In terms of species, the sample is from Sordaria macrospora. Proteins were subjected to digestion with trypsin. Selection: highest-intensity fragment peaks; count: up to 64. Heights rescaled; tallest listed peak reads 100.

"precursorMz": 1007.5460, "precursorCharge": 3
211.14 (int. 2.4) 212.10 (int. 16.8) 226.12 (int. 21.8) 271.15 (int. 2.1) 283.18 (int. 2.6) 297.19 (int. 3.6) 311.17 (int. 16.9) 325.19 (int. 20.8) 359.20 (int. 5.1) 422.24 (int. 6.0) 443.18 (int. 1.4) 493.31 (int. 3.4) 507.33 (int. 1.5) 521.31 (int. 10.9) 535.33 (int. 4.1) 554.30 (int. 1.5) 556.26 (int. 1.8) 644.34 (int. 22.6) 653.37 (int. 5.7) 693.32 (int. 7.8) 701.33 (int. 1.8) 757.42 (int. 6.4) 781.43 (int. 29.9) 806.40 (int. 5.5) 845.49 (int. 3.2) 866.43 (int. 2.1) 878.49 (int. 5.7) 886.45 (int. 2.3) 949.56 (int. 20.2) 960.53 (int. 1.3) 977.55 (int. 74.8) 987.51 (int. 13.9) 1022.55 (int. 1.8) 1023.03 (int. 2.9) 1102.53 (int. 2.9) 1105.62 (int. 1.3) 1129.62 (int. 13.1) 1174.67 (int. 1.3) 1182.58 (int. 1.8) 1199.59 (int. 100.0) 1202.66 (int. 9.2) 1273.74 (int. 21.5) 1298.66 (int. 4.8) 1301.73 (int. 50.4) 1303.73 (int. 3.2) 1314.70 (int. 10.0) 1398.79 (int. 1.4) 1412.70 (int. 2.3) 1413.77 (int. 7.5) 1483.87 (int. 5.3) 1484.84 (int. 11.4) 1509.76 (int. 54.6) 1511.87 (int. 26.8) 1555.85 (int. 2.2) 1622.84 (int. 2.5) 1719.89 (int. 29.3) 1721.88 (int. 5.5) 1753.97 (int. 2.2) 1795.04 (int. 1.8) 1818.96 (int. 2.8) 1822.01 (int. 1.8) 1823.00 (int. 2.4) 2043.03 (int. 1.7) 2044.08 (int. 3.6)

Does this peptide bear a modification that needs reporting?
The answer is no.

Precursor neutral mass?
(m/z − 1.00728) × 3 = 3019.616 Da.

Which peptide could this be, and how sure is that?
{"NRPVSVQPVPQVPLPNVPDTELPSTPSR": "99%"}

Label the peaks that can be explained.
359.20 = y3+; 644.34 = y6+; 757.42 = y7+; 886.45 = y8+; 987.51 = y9+; 1102.53 = y10+; 1199.59 = y11+; 1298.66 = y12+; 1412.70 = y13+; 1509.76 = y14+; 1622.84 = y15+; 1719.89 = y16+; 1818.96 = y17+; 2044.08 = y19+; 1022.55 = y19++; 271.15 = b2+; 554.30 = b5+; 653.37 = b6+; 781.43 = b7+; 878.49 = b8+; 977.55 = b9+; 1202.66 = b11+; 1301.73 = b12+; 1398.79 = b13+; 1511.87 = b14+; 1822.01 = b17+; 1182.58 = y11-NH3+; 960.53 = b9-NH3+; 949.56 = a9+; 1174.67 = a11+; 1273.74 = a12+; 1483.87 = a14+; 212.10 = internal PN; 226.12 = internal QP; 311.17 = internal PNV; 325.19 = internal VQP; 422.24 = internal QPVP; 443.18 = internal PDTE; 521.31 = internal PVPQV; 535.33 = internal PQVPL; 556.26 = internal PDTEL; 1823.00 = b17+ isotope

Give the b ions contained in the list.
b2, b5, b6, b7, b8, b9, b11, b12, b13, b14 and b17.

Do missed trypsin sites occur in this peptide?
There are none.